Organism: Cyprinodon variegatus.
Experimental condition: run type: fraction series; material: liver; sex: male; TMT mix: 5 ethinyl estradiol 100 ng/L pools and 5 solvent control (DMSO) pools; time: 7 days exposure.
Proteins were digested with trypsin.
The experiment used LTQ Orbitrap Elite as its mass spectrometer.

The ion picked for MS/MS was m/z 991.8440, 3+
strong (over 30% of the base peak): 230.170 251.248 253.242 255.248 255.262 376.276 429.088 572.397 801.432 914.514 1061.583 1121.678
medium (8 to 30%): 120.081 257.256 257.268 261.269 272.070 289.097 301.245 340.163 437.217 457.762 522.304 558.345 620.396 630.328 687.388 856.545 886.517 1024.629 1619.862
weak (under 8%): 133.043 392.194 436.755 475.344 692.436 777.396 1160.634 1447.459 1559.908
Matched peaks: immonium F 120.081, immonium C(cam) 133.043, whole tag 230.170, internal-C[Carbamidomethyl]Q 289.097, a1+ 301.245, internal-PAGN 340.163, y1+ 376.276, internal-PPAGN 437.217, y2+ 475.344, b4+ 558.345, y3+ 572.397, b5+ 687.388, b6+ 801.432, y6+ 856.545, a7+ 886.517, b7+ 914.514, y8+ 1024.629, b8+ 1061.583, y9+ 1121.678
Possible peptides:
* [TMT6plex]-VGTAENIFVEC[Carbamidomethyl]QDC[Carbamidomethyl]PPAGNIPVK[TMT6plex] 99%
Mods: a TMT 6/10/11-plex tag on the N-terminus, carbamidomethylation on C11, carbamidomethylation on C14 and a TMT 6/10/11-plex tag on K23
Calculated monoisotopic mass: 2972.5142 Da
Matched intensity: 53%
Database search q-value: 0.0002
Source protein: Complement C3-like (A0A3Q2EAS2)
Location: 37-59
Species: Cyprinodon variegatus
Order not fixed by the main ion series: V1-A4, V9-C14, P16-A17, G18-I20